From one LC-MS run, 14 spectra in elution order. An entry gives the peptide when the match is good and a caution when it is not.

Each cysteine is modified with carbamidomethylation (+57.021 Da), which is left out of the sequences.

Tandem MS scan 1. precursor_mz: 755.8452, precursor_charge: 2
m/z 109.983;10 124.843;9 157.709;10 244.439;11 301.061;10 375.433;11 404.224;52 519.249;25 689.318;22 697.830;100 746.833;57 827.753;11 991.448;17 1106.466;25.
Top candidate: DQHNRPQDDTAGR as its M+1 isotope
Confidence in the match: 0.80
Identified fragments: 404.224: y4; 519.249: y5; 689.318: y12-NH3++; 697.830: y12++; 746.833: parent-NH3++; 991.448: b8; 1106.466: b9

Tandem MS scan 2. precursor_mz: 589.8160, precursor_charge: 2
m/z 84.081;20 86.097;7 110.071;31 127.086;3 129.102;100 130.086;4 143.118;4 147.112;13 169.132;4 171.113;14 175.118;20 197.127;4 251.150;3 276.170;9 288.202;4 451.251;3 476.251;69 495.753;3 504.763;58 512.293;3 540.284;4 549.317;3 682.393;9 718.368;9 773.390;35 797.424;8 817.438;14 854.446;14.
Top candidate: VAGPGN[+0.9840]GISHIR
Confidence in the match: 0.99
Identified fragments: 86.097: Imm-L/I; 110.071: Imm-H; 143.118: a2; 171.113: b2; 175.118: y1; 251.150: HI internal; 288.202: y2; 476.251: y9++; 495.753: y10-H2O++; 504.763: y10++; 512.293: y4; 540.284: y11++; 682.393: y6; 797.424: y7; 854.446: y8

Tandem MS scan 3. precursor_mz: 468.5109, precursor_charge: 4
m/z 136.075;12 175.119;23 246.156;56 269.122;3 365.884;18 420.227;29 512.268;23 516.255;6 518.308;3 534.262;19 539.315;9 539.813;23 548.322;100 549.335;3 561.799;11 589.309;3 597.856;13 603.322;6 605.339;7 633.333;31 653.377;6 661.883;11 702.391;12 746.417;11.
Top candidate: ERFTVLVSPHVNKDAR as its M+3 isotope
Confidence in the match: 0.99
Identified fragments: 175.119: y1; 246.156: y2; 269.122: b2-NH3; 420.227: y7++; 512.268: y9++; 516.255: b4-H2O; 534.262: b4; 561.799: y10++; 603.322: y5; 605.339: a5; 633.333: b5; 702.391: y6; 746.417: b6

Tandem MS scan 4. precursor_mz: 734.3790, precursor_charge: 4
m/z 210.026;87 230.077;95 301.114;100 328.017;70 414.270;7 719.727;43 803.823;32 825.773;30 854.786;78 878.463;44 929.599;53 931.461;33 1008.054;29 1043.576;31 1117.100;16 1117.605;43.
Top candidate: NDAASGGQFASINRPVAGPTHDKDLPLGK as its M+1 isotope
Confidence in the match: 0.90
Identified fragments: 230.077: b2; 301.114: b3; 414.270: y4; 825.773: y24+++; 854.786: y25+++; 878.463: y26+++; 1008.054: y19++; 1043.576: y20++; 1117.100: y21++; 1117.605: y21++ iso1

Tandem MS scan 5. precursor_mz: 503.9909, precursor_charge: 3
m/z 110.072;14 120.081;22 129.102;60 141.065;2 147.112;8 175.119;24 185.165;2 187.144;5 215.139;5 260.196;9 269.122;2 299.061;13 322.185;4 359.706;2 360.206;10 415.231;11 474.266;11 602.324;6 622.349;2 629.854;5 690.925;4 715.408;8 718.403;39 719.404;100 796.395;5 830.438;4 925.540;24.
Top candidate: KTLLKPILQALDR as its M+1 isotope
Confidence in the match: 0.99
Identified fragments: 175.119: y1; 474.266: y4; 602.324: y5; 690.925: y12++; 715.408: y6; 925.540: y8

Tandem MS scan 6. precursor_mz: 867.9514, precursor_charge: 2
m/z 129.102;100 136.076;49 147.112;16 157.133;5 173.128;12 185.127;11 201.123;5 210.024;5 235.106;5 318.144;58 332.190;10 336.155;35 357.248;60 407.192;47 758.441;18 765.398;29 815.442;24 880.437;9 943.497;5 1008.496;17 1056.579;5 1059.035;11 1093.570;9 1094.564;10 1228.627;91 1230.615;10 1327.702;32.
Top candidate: ATYAVGDLQGCLQPLK as its M+1 isotope
Confidence in the match: 0.99
Identified fragments: 129.102: y1-H2O; 136.076: Imm-Y; 147.112: y1; 235.106: YA internal; 318.144: b3-H2O; 336.155: b3; 357.248: y3; 407.192: b4; 815.442: y7; 943.497: y8; 1056.579: y9; 1228.627: y11; 1327.702: y12

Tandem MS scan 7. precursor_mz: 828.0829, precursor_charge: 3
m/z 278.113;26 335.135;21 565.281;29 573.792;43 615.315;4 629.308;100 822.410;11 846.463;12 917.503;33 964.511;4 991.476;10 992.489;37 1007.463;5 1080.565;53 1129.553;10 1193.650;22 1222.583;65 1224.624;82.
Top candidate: RLDANFFQHQPYLDEFNKAK as its M+1 isotope
Confidence in the match: 0.60
Identified fragments: 565.281: b9++; 629.308: b10++; 964.511: y8; 992.489: b8; 1129.553: b9; 1224.624: y10

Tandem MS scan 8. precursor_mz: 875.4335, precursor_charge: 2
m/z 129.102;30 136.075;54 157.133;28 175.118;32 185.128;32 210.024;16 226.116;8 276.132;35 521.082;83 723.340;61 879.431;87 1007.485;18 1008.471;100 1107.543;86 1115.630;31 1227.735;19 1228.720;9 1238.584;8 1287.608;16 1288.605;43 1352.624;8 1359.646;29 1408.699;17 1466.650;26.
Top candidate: ALVNNMVQ[+0.9840]GVSQGFER
Confidence in the match: 0.99
Identified fragments: 157.133: a2; 175.118: y1; 185.128: b2; 723.340: y6; 879.431: y8; 1008.471: y9; 1107.543: y10; 1238.584: y11; 1352.624: y12

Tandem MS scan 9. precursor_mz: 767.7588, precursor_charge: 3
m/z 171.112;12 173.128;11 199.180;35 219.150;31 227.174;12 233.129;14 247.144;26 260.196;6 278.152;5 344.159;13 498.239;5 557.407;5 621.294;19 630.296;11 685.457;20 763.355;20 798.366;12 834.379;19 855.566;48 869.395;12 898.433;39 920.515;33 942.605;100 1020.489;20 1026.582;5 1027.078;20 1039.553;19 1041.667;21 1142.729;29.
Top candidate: KKYDFSEPYTVSGIQALILK as its M+1 isotope
Confidence in the match: 0.90
Identified fragments: 171.112: GI internal; 199.180: LI-CO internal; 227.174: LI internal; 260.196: y2; 498.239: b8++; 557.407: y5; 621.294: b10-H2O++; 630.296: b10++; 685.457: y6; 855.566: y8; 898.433: b7; 942.605: y9; 1041.667: y10; 1142.729: y11

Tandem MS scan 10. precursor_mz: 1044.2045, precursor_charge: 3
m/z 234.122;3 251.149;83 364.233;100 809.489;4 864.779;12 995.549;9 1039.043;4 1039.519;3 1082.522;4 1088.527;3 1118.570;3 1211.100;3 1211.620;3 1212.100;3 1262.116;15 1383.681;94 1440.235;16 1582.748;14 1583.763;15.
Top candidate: LHLPFTWASPDIDEQRLDGEPPVELVR as its M+1 isotope
Confidence in the match: 0.60
Identified fragments: 251.149: b2; 364.233: b3; 809.489: y7; 995.549: y9; 1039.043: y18++; 1211.100: y21++; 1383.681: y24++; 1440.235: y25++

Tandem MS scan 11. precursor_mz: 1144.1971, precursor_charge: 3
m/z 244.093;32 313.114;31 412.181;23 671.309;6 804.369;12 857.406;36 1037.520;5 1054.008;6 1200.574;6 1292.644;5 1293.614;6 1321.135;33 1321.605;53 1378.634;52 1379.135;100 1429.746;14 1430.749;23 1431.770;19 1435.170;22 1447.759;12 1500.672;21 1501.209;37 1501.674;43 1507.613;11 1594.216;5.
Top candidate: NESVMLNGWYEGLSELPEGTELDRAYWDR as its M+1 isotope
Confidence in the match: 0.90
Identified fragments: 244.093: b2; 313.114: b3-H2O; 412.181: b4-H2O; 804.369: y13++; 1054.008: y18++; 1321.605: y22++; 1378.634: y23++; 1379.135: y23++ iso1; 1435.170: y24++; 1500.672: y25++

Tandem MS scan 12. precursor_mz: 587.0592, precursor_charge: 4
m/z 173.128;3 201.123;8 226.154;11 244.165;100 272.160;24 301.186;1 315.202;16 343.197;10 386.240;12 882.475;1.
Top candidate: GRLLPVMDLSCFFGLGHAAPGK as its M+2 isotope
Confidence in the match: 0.35
Identified fragments: 301.186: y3; 882.475: b8

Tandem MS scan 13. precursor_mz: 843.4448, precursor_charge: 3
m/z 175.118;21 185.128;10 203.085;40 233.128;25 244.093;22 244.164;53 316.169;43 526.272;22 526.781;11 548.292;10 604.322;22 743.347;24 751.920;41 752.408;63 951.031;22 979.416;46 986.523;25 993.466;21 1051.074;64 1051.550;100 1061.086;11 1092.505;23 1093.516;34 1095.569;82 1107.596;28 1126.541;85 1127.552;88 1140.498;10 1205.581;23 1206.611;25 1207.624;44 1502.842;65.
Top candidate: RLQADPALEGVGLLIFDEFHER as its M+3 isotope
Confidence in the match: 0.90
Identified fragments: 175.118: y1; 526.272: b10++; 604.322: b12++; 752.408: b7; 979.416: y7; 1051.550: b10; 1092.505: y8; 1093.516: y8 iso1; 1205.581: y9; 1207.624: b12

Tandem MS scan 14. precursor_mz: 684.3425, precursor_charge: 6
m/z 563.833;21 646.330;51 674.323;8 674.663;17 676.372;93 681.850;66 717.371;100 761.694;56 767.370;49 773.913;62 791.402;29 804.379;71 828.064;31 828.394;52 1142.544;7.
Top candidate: LDHEQSEDRFAELSHILFDQAALAAGDSLKDPAAYVR as its M+2 isotope
Confidence in the match: 0.85
Identified fragments: 646.330: y12++; 674.323: b17+++; 674.663: b17+++ iso1; 676.372: y6; 681.850: y13++; 717.371: y14++; 761.694: b19+++; 773.913: y15++; 791.402: y7; 804.379: b20+++; 828.064: b21+++; 828.394: b21+++ iso1

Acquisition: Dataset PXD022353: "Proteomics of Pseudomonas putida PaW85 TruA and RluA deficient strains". Derived from Pseudomonas putida KT2440. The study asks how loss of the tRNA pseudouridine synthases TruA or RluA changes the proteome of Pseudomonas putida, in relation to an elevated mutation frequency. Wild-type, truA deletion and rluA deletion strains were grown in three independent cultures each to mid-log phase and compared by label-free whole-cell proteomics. Cells grown in M9 glucose + casamino acids to mid-log (OD580 ~1.0); whole-cell proteome trypsin digested; label-free LC-MS/MS on Agilent 1200 nanoLC with LTQ Orbitrap XL; MaxQuant/Perseus quantification. Sample conditions: strain: PaW85 (KT2440 isogenic); material: whole cells; genotype: truA deletion; medium: M9 glucose + casamino acids; time: mid-log phase. Protease: trypsin. Analysis was carried out on LTQ Orbitrap XL.